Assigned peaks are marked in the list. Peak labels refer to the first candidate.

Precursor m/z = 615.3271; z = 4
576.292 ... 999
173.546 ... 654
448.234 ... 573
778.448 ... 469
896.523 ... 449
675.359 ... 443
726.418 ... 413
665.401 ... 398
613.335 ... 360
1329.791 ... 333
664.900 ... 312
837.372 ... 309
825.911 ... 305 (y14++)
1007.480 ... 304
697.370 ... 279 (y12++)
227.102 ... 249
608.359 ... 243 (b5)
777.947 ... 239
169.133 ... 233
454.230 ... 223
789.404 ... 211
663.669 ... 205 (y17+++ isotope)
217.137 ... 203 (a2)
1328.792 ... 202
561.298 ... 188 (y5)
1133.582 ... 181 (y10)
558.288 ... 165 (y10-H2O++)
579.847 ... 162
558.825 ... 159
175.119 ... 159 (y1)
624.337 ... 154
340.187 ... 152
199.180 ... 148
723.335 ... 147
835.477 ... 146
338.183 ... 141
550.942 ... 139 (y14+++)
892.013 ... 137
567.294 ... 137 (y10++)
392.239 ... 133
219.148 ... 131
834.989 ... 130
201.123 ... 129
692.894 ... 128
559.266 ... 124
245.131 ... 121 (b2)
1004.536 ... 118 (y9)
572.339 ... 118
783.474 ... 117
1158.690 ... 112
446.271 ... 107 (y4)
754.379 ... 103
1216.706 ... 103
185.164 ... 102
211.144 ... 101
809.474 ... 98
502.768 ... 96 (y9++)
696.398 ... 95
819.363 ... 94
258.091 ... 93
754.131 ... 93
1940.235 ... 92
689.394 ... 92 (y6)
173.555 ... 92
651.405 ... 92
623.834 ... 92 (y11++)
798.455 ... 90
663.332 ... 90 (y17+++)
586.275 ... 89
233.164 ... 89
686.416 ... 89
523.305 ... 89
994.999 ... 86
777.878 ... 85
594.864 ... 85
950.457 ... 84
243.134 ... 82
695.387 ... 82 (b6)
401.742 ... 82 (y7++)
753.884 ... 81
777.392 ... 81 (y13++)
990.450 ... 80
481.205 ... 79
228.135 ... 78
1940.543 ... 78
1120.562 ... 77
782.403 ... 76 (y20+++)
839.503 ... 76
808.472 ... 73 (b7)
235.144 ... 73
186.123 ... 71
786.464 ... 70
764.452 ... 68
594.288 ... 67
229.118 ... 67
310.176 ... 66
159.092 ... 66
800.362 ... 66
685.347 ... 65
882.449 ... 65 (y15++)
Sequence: LMLLHSLPC(cam)FIESDLKDALSR (confidence 0.99)
Elemental formula: C109H180N28O32S2 | Theoretical neutral mass: 2457.2760 Da | Precursor mass error: +1.3 ppm | Intensity explained: 21% | Bonds covered: 16 of 20 | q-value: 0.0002 | Protein match: FERRY endosomal RAB5 effector complex subunit 3 (Ferry3, Q91YN0) | Species: Mus musculus | Measured neutral mass: 2457.279 Da

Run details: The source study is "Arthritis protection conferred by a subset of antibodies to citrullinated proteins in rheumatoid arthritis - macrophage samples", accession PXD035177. Biological source: Mus musculus. The sample: material: macrophage protein extract; treatment: LPS stimulation overnight; dose: 500 ng/ml LPS; extract: immunoprecipitation with biotinylated monoclonal antibody. The digesting enzyme was trypsin. Instrument: Orbitrap Fusion Lumos, HCD.